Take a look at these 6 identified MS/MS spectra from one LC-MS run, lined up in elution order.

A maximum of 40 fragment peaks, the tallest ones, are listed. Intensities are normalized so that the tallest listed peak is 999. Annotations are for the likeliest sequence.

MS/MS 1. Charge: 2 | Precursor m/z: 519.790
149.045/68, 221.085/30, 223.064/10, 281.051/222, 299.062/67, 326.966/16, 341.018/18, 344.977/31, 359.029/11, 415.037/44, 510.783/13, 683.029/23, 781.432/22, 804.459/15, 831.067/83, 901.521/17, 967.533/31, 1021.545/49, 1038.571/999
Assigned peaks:
804.459 → y7
901.521 → y8 +P
781.432 → b6
510.783 → prec-H2O++
1038.571 → prec
Suggested sequence: HPRHPRPAA
Match confidence: 90%
Close rivals: none close
PTMs: none | Bonds covered: 3 of 8 | Protein's organism: Homo sapiens

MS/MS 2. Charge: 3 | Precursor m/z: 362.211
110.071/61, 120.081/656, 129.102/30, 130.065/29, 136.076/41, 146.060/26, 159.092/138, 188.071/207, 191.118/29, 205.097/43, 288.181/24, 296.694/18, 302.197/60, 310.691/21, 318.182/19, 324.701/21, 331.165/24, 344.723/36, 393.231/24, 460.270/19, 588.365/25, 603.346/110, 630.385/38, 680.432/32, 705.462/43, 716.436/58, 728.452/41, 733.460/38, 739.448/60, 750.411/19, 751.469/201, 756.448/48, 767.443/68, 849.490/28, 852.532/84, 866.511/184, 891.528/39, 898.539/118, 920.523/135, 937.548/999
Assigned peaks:
205.097 → y1 +W
866.511 → y6
937.548 → y7 +A
318.182 → b3 +FAV
630.385 → b5 +RR
767.443 → b6 +H
849.490 → y6-NH3
920.523 → y7-NH3
750.411 → b6-NH3
191.118 → a2
739.448 → a6
110.071 → immonium H
120.081 → immonium F
159.092 → immonium W
Suggested sequence: FAVRRHLW
Match confidence: 99%
Close rivals: none close
PTMs: none | Bonds covered: 6 of 7 | Protein's organism: Homo sapiens

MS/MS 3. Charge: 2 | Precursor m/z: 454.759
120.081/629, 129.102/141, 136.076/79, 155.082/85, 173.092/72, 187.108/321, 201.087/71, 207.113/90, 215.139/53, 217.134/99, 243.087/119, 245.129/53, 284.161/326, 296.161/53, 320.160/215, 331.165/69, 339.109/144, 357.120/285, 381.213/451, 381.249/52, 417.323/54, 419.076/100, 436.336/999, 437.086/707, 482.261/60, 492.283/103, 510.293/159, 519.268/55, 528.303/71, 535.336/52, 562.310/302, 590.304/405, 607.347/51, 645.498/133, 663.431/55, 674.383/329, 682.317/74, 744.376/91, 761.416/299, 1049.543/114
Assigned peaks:
187.108 → y2 +PA
284.161 → y3 +P
381.213 → y4 +P
482.261 → y5 +T
201.087 → b2 +EA
528.303 → b5 +IIT
296.161 → b3-H2O
510.293 → b5-H2O
607.347 → b6-H2O
173.092 → a2
Suggested sequence: EAIITPPPA
Match confidence: 99%
Close rivals: none close
PTMs: none | Bonds covered: 5 of 8 | Protein's organism: Homo sapiens

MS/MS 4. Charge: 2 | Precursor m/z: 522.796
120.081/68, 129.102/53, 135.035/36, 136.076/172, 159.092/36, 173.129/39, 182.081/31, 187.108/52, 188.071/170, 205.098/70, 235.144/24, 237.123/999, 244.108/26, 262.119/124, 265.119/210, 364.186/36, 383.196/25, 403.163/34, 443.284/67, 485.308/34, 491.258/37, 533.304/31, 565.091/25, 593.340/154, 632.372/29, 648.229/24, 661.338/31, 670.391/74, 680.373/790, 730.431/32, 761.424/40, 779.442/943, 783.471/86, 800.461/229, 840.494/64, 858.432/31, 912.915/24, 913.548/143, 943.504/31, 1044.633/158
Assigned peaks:
205.098 → y1 +W
262.119 → y2 +G
485.308 → b5
670.391 → b7 +GQ
783.471 → b8 +I
840.494 → b9 +G
244.108 → y2-H2O
159.092 → immonium W
Suggested sequence: KAATIGQIGW
Match confidence: 90%
Close rivals: none close
PTMs: none | Bonds covered: 4 of 9 | Protein's organism: Homo sapiens
Looks chimeric with: TYVSGTLRF, 2+, precursor 522.28. Ions: b2 265.119, b3 364.186, y5 593.340, y6 680.373, y7 779.442

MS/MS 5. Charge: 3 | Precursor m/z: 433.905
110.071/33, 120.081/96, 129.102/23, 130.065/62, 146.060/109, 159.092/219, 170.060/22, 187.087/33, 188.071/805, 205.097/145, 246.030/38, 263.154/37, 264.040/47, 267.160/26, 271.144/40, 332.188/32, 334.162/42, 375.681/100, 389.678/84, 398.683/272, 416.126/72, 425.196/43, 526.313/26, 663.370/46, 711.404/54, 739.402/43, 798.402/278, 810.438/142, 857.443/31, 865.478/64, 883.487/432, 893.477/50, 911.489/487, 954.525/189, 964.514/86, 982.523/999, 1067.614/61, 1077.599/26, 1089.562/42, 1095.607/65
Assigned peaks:
205.097 → y1 +W
798.402 → b7
911.489 → b8 +I
982.523 → b9 +A
1095.607 → b10 +L
187.087 → y1-H2O
893.477 → b8-H2O
964.514 → b9-H2O
1077.599 → b10-H2O
883.487 → a8
954.525 → a9
1067.614 → a10
110.071 → immonium H
120.081 → immonium F
159.092 → immonium W
Suggested sequence: ATFHQRGIALW
Match confidence: 90%
Close rivals: none close
PTMs: none | Bonds covered: 4 of 10 | Protein's organism: Homo sapiens

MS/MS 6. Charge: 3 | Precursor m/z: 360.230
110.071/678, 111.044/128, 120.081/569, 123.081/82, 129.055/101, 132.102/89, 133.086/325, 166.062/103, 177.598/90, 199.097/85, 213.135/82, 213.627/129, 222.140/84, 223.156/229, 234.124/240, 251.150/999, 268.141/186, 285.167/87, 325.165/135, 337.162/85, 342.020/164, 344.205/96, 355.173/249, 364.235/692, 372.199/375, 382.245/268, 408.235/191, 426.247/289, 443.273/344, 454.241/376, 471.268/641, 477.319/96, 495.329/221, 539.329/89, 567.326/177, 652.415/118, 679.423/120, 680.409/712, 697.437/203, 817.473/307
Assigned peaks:
132.102 → y1 +L
382.245 → y3 +HL
495.329 → y4 +L
285.167 → b2 +QR
372.199 → b3 +S
471.268 → b4 +V
697.437 → b6 +IL
364.235 → y3-H2O
477.319 → y4-H2O
268.141 → b2-NH3
355.173 → b3-NH3
177.598 → b3-H2O++
454.241 → b4-NH3
567.326 → b5-NH3
679.423 → b6-H2O
680.409 → b6-NH3
817.473 → b7-NH3
344.205 → a3
443.273 → a4
223.156 → internal-LH-CO
251.150 → internal-LH
110.071 → immonium H
Suggested sequence: QRSVILHLL
Match confidence: 99%
Close rivals: none close
PTMs: none | Bonds covered: 6 of 8 | Protein's organism: Homo sapiens

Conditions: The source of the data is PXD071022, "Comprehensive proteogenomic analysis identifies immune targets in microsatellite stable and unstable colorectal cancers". The sample derives from Homo sapiens. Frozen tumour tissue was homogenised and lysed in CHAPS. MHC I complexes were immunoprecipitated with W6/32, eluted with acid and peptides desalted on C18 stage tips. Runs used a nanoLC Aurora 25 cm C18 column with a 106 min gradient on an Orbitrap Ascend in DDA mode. Sample details: material: primary tumor tissue (colon); clinical group: colorectal adenocarcinoma; extract: HLA class I peptides (W6/32 immunoprecipitation). The peptides were not produced by a protease digestion step. Instrument of acquisition: Orbitrap Ascend.